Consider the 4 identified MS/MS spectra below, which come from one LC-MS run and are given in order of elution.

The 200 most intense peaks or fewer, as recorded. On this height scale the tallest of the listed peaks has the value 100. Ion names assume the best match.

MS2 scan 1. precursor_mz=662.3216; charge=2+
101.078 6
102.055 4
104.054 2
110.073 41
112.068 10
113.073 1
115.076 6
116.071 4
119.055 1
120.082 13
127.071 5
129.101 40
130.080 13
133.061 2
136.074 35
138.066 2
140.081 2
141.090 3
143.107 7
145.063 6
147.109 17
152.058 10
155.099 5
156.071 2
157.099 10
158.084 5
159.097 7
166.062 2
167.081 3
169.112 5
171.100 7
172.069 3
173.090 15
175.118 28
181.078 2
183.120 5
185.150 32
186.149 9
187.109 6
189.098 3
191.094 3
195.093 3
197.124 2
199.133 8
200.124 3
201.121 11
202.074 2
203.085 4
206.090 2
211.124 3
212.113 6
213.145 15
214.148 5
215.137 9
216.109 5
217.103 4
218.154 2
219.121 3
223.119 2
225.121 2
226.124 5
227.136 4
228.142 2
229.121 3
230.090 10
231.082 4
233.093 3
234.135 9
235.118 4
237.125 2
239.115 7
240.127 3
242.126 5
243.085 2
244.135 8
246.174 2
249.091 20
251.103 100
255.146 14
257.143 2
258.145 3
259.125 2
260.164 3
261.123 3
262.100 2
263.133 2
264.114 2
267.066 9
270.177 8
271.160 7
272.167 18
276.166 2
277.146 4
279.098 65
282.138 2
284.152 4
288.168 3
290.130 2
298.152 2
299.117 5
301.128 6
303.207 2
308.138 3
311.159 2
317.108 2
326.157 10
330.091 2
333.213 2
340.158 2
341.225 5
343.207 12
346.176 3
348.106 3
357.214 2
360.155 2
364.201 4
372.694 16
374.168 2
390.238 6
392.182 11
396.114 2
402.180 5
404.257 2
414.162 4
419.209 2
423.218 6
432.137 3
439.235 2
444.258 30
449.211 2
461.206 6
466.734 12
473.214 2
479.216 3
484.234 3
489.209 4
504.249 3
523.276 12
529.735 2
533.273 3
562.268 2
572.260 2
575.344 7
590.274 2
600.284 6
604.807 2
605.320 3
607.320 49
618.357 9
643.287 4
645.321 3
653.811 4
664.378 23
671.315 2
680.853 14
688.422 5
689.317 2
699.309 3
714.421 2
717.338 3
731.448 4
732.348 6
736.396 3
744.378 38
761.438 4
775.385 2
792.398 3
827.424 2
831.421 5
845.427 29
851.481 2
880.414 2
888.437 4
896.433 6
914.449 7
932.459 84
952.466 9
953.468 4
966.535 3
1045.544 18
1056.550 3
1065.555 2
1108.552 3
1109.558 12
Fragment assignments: 110.073 (imm. H), 136.074 (imm. Y), 175.118 (y1), 201.121 (internal-IS), 239.115 (internal-TH), 251.103 (a2), 255.146 (y2-NH3), 279.098 (b2), 301.128 (internal-HY), 343.207 (y3), 372.694 (y6²⁺), 374.168 (b3-H2O), 392.182 (b3), 402.180 (internal-THY), 423.218 (y7²⁺), 444.258 (y4), 461.206 (b4-H2O), 466.734 (y8²⁺), 473.214 (internal-HYTA), 479.216 (b4), 489.209 (internal-STHY), 523.276 (y9²⁺), 604.807 (y10²⁺), 607.320 (y5), 653.811 (parent-NH3²⁺), 699.309 (b6-H2O), 744.378 (y6), 827.424 (y7-H2O), 845.427 (y7), 914.449 (y8-H2O), 932.459 (y8), 1045.544 (y9)
Peptide call: DYISTHYTAPR 0.99
Monoisotopic mass: 1322.6255 Da
Bond coverage: 9 of 10

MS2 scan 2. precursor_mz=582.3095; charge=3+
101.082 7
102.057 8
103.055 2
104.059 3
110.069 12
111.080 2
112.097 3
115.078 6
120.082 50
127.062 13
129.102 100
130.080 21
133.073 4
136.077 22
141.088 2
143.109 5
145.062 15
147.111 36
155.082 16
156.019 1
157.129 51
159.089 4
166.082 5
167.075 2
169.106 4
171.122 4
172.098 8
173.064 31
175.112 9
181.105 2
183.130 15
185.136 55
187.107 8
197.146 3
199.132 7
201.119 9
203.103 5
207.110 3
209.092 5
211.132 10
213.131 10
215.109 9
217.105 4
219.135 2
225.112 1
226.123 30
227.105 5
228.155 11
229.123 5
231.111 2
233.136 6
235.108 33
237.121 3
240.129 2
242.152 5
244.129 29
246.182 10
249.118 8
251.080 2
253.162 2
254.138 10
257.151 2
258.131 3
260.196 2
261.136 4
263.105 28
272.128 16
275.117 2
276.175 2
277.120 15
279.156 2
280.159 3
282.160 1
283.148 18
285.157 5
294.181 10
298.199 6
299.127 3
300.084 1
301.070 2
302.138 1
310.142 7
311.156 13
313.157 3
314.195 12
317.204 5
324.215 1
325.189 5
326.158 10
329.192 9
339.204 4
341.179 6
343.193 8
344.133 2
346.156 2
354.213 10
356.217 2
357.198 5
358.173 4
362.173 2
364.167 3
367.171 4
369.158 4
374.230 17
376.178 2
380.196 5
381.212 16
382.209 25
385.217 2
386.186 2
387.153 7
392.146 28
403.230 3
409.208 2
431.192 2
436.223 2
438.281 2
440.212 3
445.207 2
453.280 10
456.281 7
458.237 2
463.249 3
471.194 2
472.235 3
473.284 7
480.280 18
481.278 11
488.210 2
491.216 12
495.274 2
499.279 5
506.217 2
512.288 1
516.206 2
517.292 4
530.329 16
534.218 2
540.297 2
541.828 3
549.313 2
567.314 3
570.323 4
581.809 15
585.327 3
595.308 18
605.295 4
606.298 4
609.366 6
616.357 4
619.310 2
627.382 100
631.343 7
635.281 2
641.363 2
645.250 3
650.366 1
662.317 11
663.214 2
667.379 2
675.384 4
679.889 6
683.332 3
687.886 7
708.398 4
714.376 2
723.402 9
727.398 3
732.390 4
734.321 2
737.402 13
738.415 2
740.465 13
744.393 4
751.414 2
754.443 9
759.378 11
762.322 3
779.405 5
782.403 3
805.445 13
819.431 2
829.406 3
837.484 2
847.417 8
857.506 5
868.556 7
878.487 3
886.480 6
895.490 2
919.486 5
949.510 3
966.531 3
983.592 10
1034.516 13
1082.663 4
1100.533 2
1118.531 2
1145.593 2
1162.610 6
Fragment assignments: 120.082 (imm. F), 129.102 (y1-H2O), 145.062 (a2), 147.111 (y1), 244.129 (a3), 246.182 (y2), 257.151 (y6-NH3²⁺), 272.128 (b3), 285.157 (internal-GVGA), 314.195 (y7²⁺), 362.173 (internal-VDF), 382.209 (internal-PGVGA), 387.153 (b4), 392.146 (internal-DFE), 456.281 (y5-NH3), 481.278 (internal-PGVGAV), 491.216 (internal-VDFE), 516.206 (b5-H2O), 530.329 (y6), 534.218 (b5), 541.828 (y11²⁺), 627.382 (y7), 645.250 (b6-H2O), 679.889 (y13²⁺), 737.402 (y14²⁺), 740.465 (y8), 762.322 (b7), 868.556 (y9), 983.592 (y10), 1082.663 (y11), 1100.533 (b10-H2O), 1118.531 (b10)
Peptide call: DGVDFEVDKIPGVGAVK 0.99
Monoisotopic mass: 1743.9043 Da
Bond coverage: 11 of 16

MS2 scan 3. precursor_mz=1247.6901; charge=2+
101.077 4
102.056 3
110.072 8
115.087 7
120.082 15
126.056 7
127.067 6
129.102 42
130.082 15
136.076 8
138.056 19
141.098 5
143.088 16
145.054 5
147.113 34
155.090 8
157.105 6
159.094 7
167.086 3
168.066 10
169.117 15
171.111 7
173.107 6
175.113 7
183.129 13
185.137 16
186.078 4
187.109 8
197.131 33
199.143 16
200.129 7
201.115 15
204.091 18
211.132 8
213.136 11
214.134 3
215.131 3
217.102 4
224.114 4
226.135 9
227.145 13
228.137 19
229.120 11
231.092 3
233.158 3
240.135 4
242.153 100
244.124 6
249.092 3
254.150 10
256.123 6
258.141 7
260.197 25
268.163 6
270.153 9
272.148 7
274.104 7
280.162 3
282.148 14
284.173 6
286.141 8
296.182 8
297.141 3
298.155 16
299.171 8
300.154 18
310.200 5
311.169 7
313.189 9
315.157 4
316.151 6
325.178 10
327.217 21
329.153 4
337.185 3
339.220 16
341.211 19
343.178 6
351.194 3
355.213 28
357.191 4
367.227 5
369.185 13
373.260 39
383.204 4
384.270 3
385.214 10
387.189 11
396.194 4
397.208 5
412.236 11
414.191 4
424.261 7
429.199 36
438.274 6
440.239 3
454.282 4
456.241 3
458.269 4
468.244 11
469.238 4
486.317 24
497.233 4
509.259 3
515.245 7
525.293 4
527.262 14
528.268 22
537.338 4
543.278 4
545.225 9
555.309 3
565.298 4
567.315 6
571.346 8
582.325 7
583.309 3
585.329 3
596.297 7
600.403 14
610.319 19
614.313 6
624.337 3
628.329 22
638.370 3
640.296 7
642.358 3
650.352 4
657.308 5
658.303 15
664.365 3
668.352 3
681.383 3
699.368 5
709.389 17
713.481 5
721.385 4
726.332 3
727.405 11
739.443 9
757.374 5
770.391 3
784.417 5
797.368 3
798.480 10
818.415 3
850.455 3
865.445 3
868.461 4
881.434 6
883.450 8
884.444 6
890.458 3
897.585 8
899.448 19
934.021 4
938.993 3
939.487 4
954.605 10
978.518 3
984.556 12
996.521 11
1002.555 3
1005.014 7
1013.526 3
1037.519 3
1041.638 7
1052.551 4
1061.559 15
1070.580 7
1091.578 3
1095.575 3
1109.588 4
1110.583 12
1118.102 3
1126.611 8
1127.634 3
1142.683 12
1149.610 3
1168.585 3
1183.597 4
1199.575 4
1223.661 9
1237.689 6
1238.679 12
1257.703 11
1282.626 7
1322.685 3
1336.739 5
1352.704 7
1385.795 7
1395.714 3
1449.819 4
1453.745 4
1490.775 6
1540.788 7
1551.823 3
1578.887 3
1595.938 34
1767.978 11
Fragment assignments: 115.087 (a2), 129.102 (y1-H2O), 147.113 (y1), 242.153 (b3), 260.197 (y2), 274.104 (internal-GDT), 286.141 (internal-IGD), 316.151 (internal-DTV), 387.189 (internal-IGDT), 600.403 (y5), 610.319 (b7-H2O), 628.329 (b7), 668.352 (b14-NH3²⁺), 709.389 (b8-H2O), 713.481 (y6), 727.405 (b8), 784.417 (b9), 798.480 (y15²⁺), 881.434 (b10-H2O), 897.585 (y8), 899.448 (b10), 934.021 (y18²⁺), 938.993 (b20-H2O²⁺), 939.487 (b20-NH3²⁺), 954.605 (y9), 984.556 (y19²⁺), 996.521 (b11), 1005.014 (b21²⁺), 1041.638 (y10), 1052.551 (b22-H2O²⁺), 1061.559 (b22²⁺), 1070.580 (y21²⁺), 1091.578 (b12-H2O), 1109.588 (b12), 1118.102 (b23²⁺), 1142.683 (y11), 1237.689 (b13), 1238.679 (parent-H2O²⁺), 1257.703 (y12), 1352.704 (b14), 1385.795 (y13), 1453.745 (b15), 1540.788 (b16), 1578.887 (y15-NH3), 1595.938 (y15), 1767.978 (y17)
Peptide call: AAVIGDTVGDPLKDTSGPSLNILIK 0.99
Monoisotopic mass: 2493.3690 Da
Bond coverage: 20 of 24

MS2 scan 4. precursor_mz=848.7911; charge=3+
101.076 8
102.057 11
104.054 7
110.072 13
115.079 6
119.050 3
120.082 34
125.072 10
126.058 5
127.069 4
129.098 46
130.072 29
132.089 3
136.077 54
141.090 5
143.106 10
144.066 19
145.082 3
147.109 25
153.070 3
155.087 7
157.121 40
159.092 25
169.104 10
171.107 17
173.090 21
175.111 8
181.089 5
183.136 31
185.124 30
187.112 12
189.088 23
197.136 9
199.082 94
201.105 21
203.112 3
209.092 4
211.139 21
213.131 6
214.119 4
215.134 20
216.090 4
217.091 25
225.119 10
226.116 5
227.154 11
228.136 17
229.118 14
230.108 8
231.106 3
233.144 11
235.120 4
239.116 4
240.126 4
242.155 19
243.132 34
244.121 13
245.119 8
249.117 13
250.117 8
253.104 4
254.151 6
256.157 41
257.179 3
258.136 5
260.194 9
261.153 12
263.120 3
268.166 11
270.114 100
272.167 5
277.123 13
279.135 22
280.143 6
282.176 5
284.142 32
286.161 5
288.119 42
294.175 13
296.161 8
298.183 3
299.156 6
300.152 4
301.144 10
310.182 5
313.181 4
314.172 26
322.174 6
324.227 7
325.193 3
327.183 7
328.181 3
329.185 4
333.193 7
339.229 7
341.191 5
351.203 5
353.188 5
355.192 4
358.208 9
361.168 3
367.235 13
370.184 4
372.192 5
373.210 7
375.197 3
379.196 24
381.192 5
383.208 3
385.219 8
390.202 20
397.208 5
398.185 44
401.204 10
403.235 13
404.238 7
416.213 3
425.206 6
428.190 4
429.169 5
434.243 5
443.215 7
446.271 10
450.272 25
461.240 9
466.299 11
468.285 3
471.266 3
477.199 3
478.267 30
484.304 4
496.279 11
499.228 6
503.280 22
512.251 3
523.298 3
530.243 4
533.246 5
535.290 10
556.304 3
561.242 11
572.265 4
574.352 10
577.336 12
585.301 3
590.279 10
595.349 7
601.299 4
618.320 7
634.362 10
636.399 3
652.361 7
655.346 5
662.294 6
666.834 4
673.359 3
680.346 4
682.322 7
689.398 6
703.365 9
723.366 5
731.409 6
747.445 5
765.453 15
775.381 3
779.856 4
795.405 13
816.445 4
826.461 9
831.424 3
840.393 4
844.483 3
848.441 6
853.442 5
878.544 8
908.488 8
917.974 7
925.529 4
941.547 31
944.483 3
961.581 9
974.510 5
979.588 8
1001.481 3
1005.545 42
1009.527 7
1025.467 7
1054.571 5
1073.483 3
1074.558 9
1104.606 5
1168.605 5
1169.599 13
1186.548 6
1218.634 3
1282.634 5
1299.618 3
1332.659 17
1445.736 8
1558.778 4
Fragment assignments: 102.057 (a1), 104.054 (imm. M), 136.077 (imm. Y), 159.092 (imm. W), 209.092 (b2-H2O), 322.174 (b3-H2O), 333.193 (y2), 379.196 (b4-H2O), 397.208 (b4), 434.243 (y3), 468.285 (a5), 478.267 (b5-H2O), 496.279 (b5), 503.280 (y8²⁺), 535.290 (y4), 577.336 (b6-H2O), 595.349 (b6), 634.362 (b7-H2O), 652.361 (b7), 682.322 (y5), 731.409 (y6-CH4SO), 747.445 (b8-H2O), 765.453 (b8), 795.405 (y6), 878.544 (b9), 908.488 (y7), 941.547 (y8-CH4SO), 961.581 (b10-H2O), 979.588 (b10), 1005.545 (y8), 1104.606 (y9-CH4SO), 1168.605 (y9), 1282.634 (y10)
Peptide call: EPLGVVGLITPWNYPLLM(ox)TTWK 0.99
Monoisotopic mass: 2543.3498 Da
Bond coverage: 16 of 21

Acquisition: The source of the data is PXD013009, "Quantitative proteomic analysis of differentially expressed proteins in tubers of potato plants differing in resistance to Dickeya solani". Sample from Solanum tuberosum. The sample: material: tuber tissue. Proteins were digested with trypsin. Instrument: Q Exactive.